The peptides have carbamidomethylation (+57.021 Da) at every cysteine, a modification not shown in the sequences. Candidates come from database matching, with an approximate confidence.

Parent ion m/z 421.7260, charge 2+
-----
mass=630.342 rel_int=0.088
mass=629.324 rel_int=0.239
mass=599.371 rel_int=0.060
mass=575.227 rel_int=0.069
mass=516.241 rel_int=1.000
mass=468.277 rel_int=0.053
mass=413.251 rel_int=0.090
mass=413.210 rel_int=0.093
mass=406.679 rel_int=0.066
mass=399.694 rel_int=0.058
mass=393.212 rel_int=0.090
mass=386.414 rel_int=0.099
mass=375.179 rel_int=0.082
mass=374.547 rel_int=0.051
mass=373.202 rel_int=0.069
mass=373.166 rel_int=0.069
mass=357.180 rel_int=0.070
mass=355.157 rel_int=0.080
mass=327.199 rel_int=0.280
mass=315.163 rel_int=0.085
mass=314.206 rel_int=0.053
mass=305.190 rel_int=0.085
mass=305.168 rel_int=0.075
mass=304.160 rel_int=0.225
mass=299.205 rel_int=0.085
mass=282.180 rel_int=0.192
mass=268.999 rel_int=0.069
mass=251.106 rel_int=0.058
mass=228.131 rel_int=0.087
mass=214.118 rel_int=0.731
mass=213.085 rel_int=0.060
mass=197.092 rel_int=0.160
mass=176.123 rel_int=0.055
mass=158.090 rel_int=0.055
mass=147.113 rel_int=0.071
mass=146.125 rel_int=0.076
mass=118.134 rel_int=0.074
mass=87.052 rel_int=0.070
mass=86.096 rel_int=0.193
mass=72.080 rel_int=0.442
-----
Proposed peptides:
  VNIPDER, 70%
Precursor neutral mass: 841.437 Da
Annotation: y2 at 304.16 | y4 at 516.24 | y5 at 629.32 | y5^2 at 315.16 | b2 at 214.12 | b3 at 327.20 | y1-NH3 at 158.09 | b2-NH3 at 197.09 | a3 at 299.21 | prec-NH3^2 at 413.21 | internal-PD at 213.09 | internal-NI at 228.13 | imm(V) at 72.08 | imm(L/I) at 86.10

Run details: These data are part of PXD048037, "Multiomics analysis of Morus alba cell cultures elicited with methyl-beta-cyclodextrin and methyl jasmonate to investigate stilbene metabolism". The sample was sourced from Morus alba. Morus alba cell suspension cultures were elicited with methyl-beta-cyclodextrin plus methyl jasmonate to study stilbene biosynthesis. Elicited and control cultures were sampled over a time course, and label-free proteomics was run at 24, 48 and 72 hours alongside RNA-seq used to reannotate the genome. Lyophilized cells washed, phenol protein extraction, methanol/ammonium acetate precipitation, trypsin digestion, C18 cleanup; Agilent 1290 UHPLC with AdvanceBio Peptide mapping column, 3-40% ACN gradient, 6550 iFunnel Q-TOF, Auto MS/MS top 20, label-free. Sample details: material: suspension culture cells; extract: total protein, phenol extraction, tryptic digest; time: 24 h. Proteins were cut into peptides with trypsin. Fragmentation: CID; instrument: 6550 iFunnel Q-TOF LC/MS.